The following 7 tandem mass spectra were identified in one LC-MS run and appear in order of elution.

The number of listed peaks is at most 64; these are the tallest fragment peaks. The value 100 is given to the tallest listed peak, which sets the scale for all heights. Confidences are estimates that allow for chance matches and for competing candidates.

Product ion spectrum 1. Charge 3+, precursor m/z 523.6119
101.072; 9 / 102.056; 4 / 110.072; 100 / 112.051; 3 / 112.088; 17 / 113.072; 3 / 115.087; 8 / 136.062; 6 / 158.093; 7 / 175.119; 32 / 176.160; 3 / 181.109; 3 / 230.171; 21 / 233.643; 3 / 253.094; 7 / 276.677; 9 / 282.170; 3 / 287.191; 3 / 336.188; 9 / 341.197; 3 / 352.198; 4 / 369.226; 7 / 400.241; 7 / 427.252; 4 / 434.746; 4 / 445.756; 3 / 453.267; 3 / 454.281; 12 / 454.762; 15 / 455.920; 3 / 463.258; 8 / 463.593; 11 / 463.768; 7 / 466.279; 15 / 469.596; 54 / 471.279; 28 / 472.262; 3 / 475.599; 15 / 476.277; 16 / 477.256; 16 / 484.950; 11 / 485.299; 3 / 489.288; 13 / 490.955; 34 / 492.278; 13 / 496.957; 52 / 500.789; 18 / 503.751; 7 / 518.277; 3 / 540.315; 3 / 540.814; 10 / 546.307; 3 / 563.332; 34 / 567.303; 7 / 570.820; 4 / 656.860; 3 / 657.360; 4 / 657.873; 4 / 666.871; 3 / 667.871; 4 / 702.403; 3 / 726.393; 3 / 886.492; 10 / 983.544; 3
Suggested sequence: (+229.16)-TS(+79.97)APPSRPPPPR - 0.85; else (+229.16)-T(+79.97)SAPPSRPPPPR - 0.15
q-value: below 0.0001
Protein match: Bridging integrator 2 (Bin2, D3Z6Q9)
Organism: Mus musculus
Peak annotations, taking the likeliest candidate:
y1: 175.119
y3: 369.226
y4: 466.279
y4^2+: 233.643
y5: 563.332
y5^2+: 282.170
y9^2+: 500.789
b7^2+: 503.751
y1-NH3: 158.093
y3-NH3: 352.198
y5-NH3: 546.307
y6-NH3: 702.403
y8-NH3: 886.492
y9-NH3: 983.544
y9-NH3^2+: 492.278
y11-H3PO4^2+: 570.820
b2-H3PO4: 400.241
b3-H3PO4: 471.279
b7-H3PO4^2+: 454.762
precursor-H3PO4^3+: 490.955
PSR internal: 341.197
R-NH3 immonium: 112.088
cleaved tag: 230.171

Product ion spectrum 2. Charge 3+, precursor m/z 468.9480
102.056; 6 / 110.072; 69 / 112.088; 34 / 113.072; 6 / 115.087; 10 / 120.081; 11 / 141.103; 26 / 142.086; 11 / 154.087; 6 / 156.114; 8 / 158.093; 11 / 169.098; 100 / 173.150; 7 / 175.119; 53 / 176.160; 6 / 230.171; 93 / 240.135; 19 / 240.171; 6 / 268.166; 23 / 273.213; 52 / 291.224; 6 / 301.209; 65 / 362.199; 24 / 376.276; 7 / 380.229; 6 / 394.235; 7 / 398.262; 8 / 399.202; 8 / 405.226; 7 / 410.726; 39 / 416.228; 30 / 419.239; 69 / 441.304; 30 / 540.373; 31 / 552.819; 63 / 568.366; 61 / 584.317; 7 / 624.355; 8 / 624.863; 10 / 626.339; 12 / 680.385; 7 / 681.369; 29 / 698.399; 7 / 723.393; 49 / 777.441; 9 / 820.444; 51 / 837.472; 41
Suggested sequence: (+229.16)-APAVPPARPGSR - 0.90
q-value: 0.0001
Protein match: Dynamin-1 (Dnm1, P39053)
Organism: Mus musculus
Peak annotations:
y1: 175.119
y4: 416.228
y8: 837.472
y8^2+: 419.239
y11^2+: 552.819
b1: 301.209
b2: 398.262
b4: 568.366
y1-NH3: 158.093
y4-NH3: 399.202
y6-NH3: 626.339
y7-NH3: 723.393
y7-NH3^2+: 362.199
y8-NH3: 820.444
y8-NH3^2+: 410.726
a1: 273.213
a3: 441.304
a4: 540.373
PA-CO internal: 141.103
PA internal: 169.098
PAV internal: 268.166
R-NH3 immonium: 112.088
cleaved tag: 230.171

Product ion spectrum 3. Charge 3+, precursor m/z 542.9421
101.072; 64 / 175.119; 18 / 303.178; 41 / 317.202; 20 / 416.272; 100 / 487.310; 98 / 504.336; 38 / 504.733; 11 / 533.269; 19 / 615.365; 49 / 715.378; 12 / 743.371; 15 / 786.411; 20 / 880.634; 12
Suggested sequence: (+229.16)-SVAQQAS(+79.97)LTEQR - 0.95
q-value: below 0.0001
Protein match: Rap1 GTPase-GDP dissociation stimulator 1 (Rap1gds1, E9Q912)
Organism: Mus musculus
Peak annotations:
y1: 175.119
y2: 303.178
y4: 533.269
b1: 317.202
b2: 416.272
b3: 487.310
b4: 615.365
y6-H3PO4: 715.378
y7-H3PO4: 786.411
Q immonium: 101.072

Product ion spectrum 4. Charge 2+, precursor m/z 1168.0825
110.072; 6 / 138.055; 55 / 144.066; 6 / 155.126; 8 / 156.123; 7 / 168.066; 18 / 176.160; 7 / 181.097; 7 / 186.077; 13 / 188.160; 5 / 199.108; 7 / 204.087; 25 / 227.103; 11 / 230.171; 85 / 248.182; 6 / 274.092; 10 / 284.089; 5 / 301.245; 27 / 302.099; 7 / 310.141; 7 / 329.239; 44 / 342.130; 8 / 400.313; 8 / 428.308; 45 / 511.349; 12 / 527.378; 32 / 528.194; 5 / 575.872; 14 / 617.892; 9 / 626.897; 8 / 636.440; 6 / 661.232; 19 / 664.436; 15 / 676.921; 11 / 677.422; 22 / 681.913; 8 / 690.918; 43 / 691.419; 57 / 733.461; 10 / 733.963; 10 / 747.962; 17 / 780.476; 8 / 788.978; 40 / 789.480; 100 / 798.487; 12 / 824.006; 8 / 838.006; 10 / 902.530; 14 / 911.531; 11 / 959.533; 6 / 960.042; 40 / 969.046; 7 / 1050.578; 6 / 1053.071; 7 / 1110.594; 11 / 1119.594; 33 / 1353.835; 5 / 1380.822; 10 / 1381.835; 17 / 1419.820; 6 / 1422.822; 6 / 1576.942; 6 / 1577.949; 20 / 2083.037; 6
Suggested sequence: (+229.16)-VVVHK(+229.16)ETEIT(+79.97)PEDGED - 0.90
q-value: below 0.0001
Protein match: Band 4.1-like protein 3 (Epb41l3, Q9WV92)
Organism: Mus musculus
Peak annotations:
y6: 661.232
b1: 329.239
b2: 428.308
b3: 527.378
b4: 664.436
b8: 1380.822
b8^2+: 690.918
y3-H2O: 302.099
b8-H2O^2+: 681.913
b10-H3PO4: 1576.942
b10-H3PO4^2+: 788.978
b13-H3PO4^2+: 959.533
a1: 301.245
a2: 400.313
a4: 636.440
PED internal: 342.130
PEDGE internal: 528.194
H immonium: 110.072
cleaved tag: 230.171
b8^2+ isotope: 691.419

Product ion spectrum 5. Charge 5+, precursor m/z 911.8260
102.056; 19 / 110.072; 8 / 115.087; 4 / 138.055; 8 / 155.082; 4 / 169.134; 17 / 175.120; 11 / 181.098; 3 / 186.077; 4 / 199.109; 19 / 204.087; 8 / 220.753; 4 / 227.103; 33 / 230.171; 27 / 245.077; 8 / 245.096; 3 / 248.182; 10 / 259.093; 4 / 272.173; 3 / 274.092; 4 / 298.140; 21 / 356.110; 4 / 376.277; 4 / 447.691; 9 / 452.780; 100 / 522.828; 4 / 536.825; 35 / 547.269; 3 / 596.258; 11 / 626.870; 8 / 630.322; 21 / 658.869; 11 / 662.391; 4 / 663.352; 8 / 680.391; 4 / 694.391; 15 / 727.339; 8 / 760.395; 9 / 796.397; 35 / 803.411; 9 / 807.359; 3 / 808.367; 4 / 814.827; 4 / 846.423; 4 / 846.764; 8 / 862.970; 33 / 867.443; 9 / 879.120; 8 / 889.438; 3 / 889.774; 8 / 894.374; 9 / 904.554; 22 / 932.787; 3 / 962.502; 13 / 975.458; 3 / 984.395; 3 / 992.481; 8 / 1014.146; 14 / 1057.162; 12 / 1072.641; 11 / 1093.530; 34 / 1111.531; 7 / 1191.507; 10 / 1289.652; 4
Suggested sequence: (+229.16)-TK(+229.16)TDPAPM(+15.99)APPPRGEEEEEEEEDEPVPEAPS(+79.97)PTQER - 0.90
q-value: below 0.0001
Protein match: CAP-Gly domain-containing linker protein 3 (Clip3, B9EHT4)
Organism: Mus musculus
Peak annotations:
y1: 175.120
y5: 630.322
y7: 894.374
y7^2+: 447.691
y10: 1191.507
y10^2+: 596.258
b4: 904.554
b4^2+: 452.780
b6: 1072.641
b6^2+: 536.825
b8^2+: 658.869
b9^2+: 694.391
b17^3+: 760.395
b18^3+: 803.411
b19^3+: 846.423
b20^3+: 889.438
b22^3+: 975.458
y7-H3PO4: 796.397
y8-H3PO4: 867.443
y10-H3PO4: 1093.530
y10-H3PO4^2+: 547.269
y12-H3PO4: 1289.652
PT-H2O internal: 181.098
PT internal: 199.109
EP internal: 227.103
ED internal: 245.077
PM(+15.99) internal: 245.096
EE internal: 259.093
PEA internal: 298.140
E immonium: 102.056
cleaved tag: 230.171
b19^3+ isotope: 846.764
b20^3+ isotope: 889.774

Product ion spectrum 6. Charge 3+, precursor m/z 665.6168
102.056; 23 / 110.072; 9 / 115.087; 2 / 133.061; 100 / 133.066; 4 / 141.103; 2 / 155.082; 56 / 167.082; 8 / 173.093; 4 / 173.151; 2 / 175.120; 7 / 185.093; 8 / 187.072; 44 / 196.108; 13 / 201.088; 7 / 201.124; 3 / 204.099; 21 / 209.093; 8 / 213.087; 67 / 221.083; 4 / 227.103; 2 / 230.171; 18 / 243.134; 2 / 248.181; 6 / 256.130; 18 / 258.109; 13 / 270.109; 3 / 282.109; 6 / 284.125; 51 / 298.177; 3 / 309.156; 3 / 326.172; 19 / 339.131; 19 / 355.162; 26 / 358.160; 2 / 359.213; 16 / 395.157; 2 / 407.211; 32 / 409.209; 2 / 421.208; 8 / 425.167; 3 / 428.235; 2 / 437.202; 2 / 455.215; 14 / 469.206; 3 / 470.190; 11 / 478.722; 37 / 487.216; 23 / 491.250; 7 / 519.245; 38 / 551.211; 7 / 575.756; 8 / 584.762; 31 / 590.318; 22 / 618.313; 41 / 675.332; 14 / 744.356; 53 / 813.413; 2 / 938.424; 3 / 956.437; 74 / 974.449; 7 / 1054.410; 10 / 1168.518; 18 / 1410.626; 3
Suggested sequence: (+229.16)-EC(+57.02)VGS(+79.97)PDPDLEPGEAN - 0.99
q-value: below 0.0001
Protein match: GRIP1-associated protein 1 (Gripap1, Q8VD04)
Organism: Mus musculus
Peak annotations:
y1: 133.061
y2: 204.099
y5: 487.216
b1: 359.213
b2: 519.245
b3: 618.313
b4: 675.332
b7: 1054.410
y2-NH3: 187.072
y5-H2O: 469.206
y5-NH3: 470.190
b5-H3PO4: 744.356
b7-H3PO4: 956.437
b9-H3PO4: 1168.518
a2: 491.250
a3: 590.318
PG internal: 155.082
EA-CO internal: 173.093
PD-CO internal: 185.093
EA internal: 201.088
EP-H2O internal: 209.093
PD internal: 213.087
EP internal: 227.103
LE internal: 243.134
GEA internal: 258.109
EPG internal: 284.125
PDL internal: 326.172
PGEA internal: 355.162
DLE internal: 358.160
PDPD internal: 425.167
PDLE internal: 455.215
E immonium: 102.056
cleaved tag: 230.171

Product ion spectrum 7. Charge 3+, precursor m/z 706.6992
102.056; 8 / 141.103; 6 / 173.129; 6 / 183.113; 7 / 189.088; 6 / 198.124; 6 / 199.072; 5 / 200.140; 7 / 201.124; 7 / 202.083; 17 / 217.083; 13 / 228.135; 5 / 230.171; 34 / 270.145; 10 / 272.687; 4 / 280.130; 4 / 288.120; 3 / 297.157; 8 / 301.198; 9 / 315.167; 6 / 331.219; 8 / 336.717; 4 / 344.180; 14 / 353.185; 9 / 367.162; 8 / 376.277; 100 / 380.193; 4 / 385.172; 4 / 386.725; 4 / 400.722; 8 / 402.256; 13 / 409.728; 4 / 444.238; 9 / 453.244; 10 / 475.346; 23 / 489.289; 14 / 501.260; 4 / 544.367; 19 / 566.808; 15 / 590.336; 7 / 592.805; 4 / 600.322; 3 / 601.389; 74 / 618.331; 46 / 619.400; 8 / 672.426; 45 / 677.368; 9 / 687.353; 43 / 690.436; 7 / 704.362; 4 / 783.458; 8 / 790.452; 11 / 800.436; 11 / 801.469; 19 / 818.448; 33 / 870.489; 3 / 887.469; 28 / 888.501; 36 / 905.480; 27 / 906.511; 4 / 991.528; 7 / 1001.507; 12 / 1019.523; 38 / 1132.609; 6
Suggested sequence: (+229.16)-TASESISNLSEAGS(+79.97)VK(+229.16) - 0.99
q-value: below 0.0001
Protein match: CAP-Gly domain-containing linker protein 1 (Clip1, Q922J3)
Organism: Mus musculus
Peak annotations:
y1: 376.277
y2: 475.346
b1: 331.219
b2: 402.256
b3: 489.289
b4: 618.331
b6: 818.448
b7: 905.480
b8: 1019.523
b9: 1132.609
y3-H3PO4: 544.367
y3-H3PO4^2+: 272.687
y4-H3PO4: 601.389
y4-H3PO4^2+: 301.198
y5-H3PO4: 672.426
y5-H3PO4^2+: 336.717
y6-H3PO4: 801.469
y7-H3PO4: 888.501
b4-H2O: 600.322
b5-H2O: 687.353
b6-H2O: 800.436
b7-H2O: 887.469
b8-H2O: 1001.507
a4: 590.336
a6: 790.452
a8: 991.528
SI-CO internal: 173.129
SI-H2O internal: 183.113
SE-CO internal: 189.088
SE-H2O internal: 199.072
NL-CO internal: 200.140
SI internal: 201.124
SN internal: 202.083
SE internal: 217.083
NL internal: 228.135
ASE internal: 288.120
ISN-H2O internal: 297.157
ISN internal: 315.167
E immonium: 102.056
cleaved tag: 230.171

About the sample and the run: Species: Mus musculus. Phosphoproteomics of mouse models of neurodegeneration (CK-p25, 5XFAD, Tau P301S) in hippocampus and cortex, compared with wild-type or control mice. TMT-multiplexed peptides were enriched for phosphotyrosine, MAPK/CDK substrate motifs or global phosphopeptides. Conditions of this sample: method: TMT labelled, phosphopeptide enrichment, LC-MS/MS. The proteins underwent trypsin digestion. The data were collected using HCD fragmentation.